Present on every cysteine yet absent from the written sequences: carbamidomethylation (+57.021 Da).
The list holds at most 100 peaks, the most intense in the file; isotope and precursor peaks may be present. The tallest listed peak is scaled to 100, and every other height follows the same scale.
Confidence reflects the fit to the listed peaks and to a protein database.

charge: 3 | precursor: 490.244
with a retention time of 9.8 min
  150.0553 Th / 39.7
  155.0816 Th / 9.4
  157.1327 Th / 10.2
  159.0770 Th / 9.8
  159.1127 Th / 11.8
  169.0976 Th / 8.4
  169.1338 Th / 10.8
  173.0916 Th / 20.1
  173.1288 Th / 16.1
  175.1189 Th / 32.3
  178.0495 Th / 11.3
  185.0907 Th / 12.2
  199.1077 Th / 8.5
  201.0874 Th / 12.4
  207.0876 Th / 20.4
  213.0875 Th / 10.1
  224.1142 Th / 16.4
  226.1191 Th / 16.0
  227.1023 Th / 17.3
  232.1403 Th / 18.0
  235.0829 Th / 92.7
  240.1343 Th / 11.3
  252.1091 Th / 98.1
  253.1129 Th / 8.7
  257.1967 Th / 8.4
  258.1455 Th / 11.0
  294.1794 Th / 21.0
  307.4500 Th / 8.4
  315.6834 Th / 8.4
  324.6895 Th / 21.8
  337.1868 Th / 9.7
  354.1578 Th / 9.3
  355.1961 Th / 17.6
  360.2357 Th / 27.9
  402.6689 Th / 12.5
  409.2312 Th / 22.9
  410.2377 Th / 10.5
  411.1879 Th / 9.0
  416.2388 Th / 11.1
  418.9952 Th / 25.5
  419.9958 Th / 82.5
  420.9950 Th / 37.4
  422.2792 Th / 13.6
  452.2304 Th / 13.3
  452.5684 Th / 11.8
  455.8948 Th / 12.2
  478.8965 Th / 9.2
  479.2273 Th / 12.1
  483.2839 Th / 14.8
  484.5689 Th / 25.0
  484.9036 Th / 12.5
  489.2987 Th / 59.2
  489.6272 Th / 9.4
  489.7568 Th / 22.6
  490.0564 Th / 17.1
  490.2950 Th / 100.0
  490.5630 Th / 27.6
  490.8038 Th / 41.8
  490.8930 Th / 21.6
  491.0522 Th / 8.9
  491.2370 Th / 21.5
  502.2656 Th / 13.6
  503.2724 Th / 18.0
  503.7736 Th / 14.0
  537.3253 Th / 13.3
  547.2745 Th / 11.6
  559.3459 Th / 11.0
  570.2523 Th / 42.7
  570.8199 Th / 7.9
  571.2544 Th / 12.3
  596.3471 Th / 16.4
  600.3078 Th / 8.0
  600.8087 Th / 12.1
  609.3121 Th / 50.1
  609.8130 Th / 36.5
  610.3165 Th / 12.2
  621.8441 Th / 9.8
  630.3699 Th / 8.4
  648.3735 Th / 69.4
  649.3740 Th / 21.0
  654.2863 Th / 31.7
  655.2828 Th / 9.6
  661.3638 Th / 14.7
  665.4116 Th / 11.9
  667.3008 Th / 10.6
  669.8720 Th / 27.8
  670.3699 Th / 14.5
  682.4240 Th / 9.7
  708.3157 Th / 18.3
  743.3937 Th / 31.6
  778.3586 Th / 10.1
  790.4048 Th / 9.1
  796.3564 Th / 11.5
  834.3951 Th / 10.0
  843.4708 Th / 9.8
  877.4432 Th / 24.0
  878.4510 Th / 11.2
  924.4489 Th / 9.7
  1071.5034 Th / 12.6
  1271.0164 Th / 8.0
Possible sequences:
* NHPDKGGDPEKFK, probability 0.99
Modified residues: none; Chemical formula: C64H97N19O21; Share of listed intensity explained: 36%; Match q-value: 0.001; Precursor neutral mass: 1467.710 Da; Residues the ladder does not order: P3-D4, G6-D8, P9-E10, F12-K13
Interpreted peaks: 294.1794 y2+ +FK, 422.2792 y3+ +K, 648.3735 y5+ +PE, 324.6895 y5++, 877.4432 y8+ +GGD, 503.2724 y9++ +K, 609.3121 y11++ +PD, 452.2304 y12+++ +H, 252.1091 b2+ +NH, 315.6834 y5-H2O++, 600.3078 y11-H2O++, 235.0829 b2-NH3+, 402.6689 b8-NH3++, 224.1142 a2+, 484.5689 prec-NH3+++, 337.1868 internal-PEK-H2O, 355.1961 internal-PEK, 502.2656 internal-PEKF, 570.2523 internal-PDKGGD, 253.1129 b2+ isotope, 452.5684 y12+++ isotope, 484.9036 prec-NH3+++ isotope, 503.7736 y9++ isotope, 571.2544 internal-PDKGGD isotope, 609.8130 y11++ isotope, 610.3165 y11++ 2nd isotope, 649.3740 y5+ isotope, 878.4510 y8+ isotope

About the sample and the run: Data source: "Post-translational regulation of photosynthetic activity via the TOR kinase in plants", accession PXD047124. Derived from Nicotiana benthamiana. Sample conditions: material: leaf; treatment: vehicle (DMSO). The enzyme used for digestion was trypsin. Acquired on Q Exactive with HCD.